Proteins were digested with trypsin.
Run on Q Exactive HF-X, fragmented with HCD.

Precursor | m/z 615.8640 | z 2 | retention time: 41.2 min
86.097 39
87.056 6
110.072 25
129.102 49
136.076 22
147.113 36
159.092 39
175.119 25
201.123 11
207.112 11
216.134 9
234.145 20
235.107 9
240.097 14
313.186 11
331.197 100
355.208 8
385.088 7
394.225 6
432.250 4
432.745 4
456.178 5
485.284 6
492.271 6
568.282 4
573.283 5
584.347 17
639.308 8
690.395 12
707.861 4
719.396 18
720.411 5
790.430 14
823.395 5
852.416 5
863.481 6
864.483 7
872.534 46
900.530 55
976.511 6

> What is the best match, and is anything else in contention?
VRSFISPIPSK
Match probability: 99%

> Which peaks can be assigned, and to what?
  86.097 imm. L/I
  129.102 y1-H2O
  147.113 y1
  201.123 internal-IS
  207.112 internal-SF-CO
  216.134 y2-H2O
  234.145 y2
  235.107 internal-SF
  313.186 y3-H2O
  331.197 y3
  394.225 b7++
  690.395 b6
  872.534 a8
  900.530 b8
Looks chimeric with: QQTDIAVNWAGGLHHAK, charge 3, m/z 615.98; its peaks: y3 355.208, y4 492.271, y7 719.396, y8 790.430, y9 976.511